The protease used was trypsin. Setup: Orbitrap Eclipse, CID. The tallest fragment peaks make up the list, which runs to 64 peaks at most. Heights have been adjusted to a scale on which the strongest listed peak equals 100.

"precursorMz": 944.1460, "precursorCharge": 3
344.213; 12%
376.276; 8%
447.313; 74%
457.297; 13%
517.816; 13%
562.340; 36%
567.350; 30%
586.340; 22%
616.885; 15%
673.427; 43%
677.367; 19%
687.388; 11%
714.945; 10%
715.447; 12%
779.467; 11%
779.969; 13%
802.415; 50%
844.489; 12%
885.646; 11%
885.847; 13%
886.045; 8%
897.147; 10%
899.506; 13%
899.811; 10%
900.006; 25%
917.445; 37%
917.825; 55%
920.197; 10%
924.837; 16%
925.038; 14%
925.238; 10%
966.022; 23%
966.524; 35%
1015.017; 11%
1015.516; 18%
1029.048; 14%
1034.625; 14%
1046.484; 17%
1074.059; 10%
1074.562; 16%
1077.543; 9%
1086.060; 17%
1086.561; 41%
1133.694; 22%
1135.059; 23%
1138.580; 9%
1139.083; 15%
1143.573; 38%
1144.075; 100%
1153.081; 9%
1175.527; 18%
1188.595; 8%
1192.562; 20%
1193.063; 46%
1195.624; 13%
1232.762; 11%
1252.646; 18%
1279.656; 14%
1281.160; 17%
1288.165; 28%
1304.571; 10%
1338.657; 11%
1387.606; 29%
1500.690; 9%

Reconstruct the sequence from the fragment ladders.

The neutral mass of the precursor (m/z 944.1460, 3+) is 2829.416 Da.

y-ion series, C-terminus onward, starting at 19.018 (water plus a proton):
y1 376.276: +357.258 = K(+229.16)
y2 447.313: +71.037 = A
y3 562.340: +115.027 = D
y4 677.367: +115.027 = D
y5 1034.625: +357.258 = K(+229.16)
y6 1133.694: +99.069 = V
y7 1232.762: +99.068 = V
Difference between MH+ and the last y ion: 1597.66 = a gap (residues unknown)

b series, read from the N-terminus, starting from a proton (1.007):
b1 344.213: +343.206 = N with the terminal +229.16
b2 457.297: +113.084 = L/I
b3 586.340: +129.043 = E
b4 687.388: +101.048 = T
b5 802.415: +115.027 = D
b6 917.445: +115.030 = D
b7 1046.484: +129.039 = E
b8 1175.527: +129.043 = E
b9 1304.571: +129.044 = E

From b 1304.571, y 1232.762 and the neutral mass: 294.10 = a gap, perhaps F + M(+15.99), or M + Y

Partial sequence: (tmt)-NLETDDEEE[294.10 Da]VVK(tmt)DDAK(tmt). L is written for L/I.

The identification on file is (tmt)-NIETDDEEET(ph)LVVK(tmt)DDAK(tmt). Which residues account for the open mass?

T(ph)L accounts for the 294.10 gap (calc. 294.098).
The peptide's calculated mass is 2829.414 Da.

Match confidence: 99%
Peak identities: [(344.213, "b1"), (376.276, "y1"), (447.313, "y2"), (457.297, "b2"), (517.816, "y5^2"), (562.340, "y3"), (567.350, "y6^2"), (586.340, "b3"), (616.885, "y7^2"), (673.427, "y8^2"), (677.367, "y4"), (687.388, "b4"), (714.945, "y9-H3PO4^2"), (715.447, "y9-H3PO4^2 isotope"), (779.467, "y10-H3PO4^2"), (779.969, "y10-H3PO4^2 isotope"), (802.415, "b5"), (917.445, "b6"), (966.022, "y13-H3PO4^2"), (966.524, "y13-H3PO4^2 isotope"), (1015.017, "y13^2"), (1015.516, "y13^2 isotope"), (1034.625, "y5"), (1046.484, "b7"), (1074.059, "y15-H3PO4^2"), (1074.562, "y15-H3PO4^2 isotope"), (1077.543, "b14^2"), (1086.060, "b15-H3PO4^2"), (1086.561, "b15-H3PO4^2 isotope"), (1133.694, "y6"), (1138.580, "y16-H3PO4^2"), (1139.083, "y16-H3PO4^2 isotope"), (1143.573, "b16-H3PO4^2"), (1144.075, "b16-H3PO4^2 isotope"), (1175.527, "b8"), (1192.562, "b16^2"), (1193.063, "b16^2 isotope"), (1232.762, "y7"), (1304.571, "b9"), (1387.606, "b10-H3PO4"), (1500.690, "b11-H3PO4")]